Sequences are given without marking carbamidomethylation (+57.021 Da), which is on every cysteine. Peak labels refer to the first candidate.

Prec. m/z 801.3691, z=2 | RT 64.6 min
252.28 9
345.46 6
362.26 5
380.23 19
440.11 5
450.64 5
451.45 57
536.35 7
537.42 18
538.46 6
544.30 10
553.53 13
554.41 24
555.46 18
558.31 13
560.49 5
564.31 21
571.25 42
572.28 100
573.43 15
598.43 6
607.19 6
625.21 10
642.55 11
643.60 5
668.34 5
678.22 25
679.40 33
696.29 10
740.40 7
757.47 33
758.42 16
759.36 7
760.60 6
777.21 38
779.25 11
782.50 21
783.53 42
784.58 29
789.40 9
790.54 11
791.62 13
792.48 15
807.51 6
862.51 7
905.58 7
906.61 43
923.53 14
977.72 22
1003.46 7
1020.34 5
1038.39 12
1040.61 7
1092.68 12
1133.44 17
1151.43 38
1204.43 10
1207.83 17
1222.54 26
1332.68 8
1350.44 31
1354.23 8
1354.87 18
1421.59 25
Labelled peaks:
252.28	y(2)
362.26	y(3)-H2O
380.23	y(3)
451.45	y(4)
564.31	y(5)
607.19	b(5)-H2O
625.21	b(5)
668.34	a(6)
678.22	b(6)-H2O
679.40	y(6)
696.29	b(6)
777.21	b(7)-H2O
789.40	y(7)-H2O
792.48	p-H2O²⁺
807.51	y(7)
906.61	y(8)
923.53	b(8)
977.72	y(9)
1020.34	b(9)-H2O
1038.39	b(9)
1092.68	y(10)
1133.44	b(10)-H2O
1151.43	b(10)
1204.43	b(11)-H2O
1207.83	y(11)
1222.54	b(11)
1332.68	b(12)-H2O
1350.44	b(12)
1354.87	y(12)
1421.59	b(13)
Best hit: SCFDDAVQDIAQAR[+6.0201]
ID confidence: very strong, 99%
PTMs: a heavy SILAC label on R14
Chemical formula: C59[13C]6H102N20O25S
Theoretical neutral mass: 1600.7247 Da
Error: -0.7 ppm
Intensity explained: 51%
From protein: Kelch domain-containing protein 4 (Klhdc4, Q921I2)
Organism: Mus musculus
Observed mass: 1600.724 Da
Order not shown by the fragments: S1-C2

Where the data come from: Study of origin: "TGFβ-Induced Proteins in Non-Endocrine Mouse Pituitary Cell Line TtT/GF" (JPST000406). Organism: Mus musculus. Conditions of this sample: strain: TtT/GF; material: cultured cells; silac mix: vehicle (light) and SB431542 TGFβ receptor I inhibitor (heavy); fraction: fraction 2. Proteins were digested with trypsin. The mass spectrometer was LTQ Orbitrap. Expect fragment mass errors of up to 0.5 m/z.